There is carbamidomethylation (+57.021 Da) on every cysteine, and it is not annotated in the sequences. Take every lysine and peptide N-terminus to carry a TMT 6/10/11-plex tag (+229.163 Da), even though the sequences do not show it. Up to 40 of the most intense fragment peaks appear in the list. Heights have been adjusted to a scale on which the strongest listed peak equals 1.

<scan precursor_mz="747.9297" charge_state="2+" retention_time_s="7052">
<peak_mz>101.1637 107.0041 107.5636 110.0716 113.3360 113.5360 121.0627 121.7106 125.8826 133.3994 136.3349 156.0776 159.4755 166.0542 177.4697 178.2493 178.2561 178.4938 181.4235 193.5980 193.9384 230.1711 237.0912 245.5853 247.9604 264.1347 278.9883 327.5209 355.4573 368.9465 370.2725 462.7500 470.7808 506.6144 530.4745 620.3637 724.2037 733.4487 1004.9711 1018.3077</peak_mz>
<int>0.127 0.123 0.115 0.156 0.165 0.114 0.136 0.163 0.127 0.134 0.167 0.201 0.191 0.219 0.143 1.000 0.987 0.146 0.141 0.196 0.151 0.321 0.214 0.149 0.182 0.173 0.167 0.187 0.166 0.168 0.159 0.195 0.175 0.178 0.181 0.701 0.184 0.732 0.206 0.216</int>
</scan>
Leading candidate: YVQIPTTLLAM(+15.99)
Estimated confidence: 35%
Measured neutral mass: 1493.845 Da
Marked peaks:
733.4487 → b_4
620.3637 → b_3
230.1711 → cleaved tag
166.0542 → y_1
237.0912 → y_2

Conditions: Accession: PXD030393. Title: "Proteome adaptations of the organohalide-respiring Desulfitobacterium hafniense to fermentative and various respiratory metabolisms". The sample material stems from Desulfitobacterium hafniense DCB-2. Conditions of this sample: strain: DCB-2; material: cells; extract: OFF-Gel peptide fraction; fraction: 05. The peptides result from digestion with trypsin. Mass spectrometer Orbitrap Fusion Lumos, fragmentation HCD.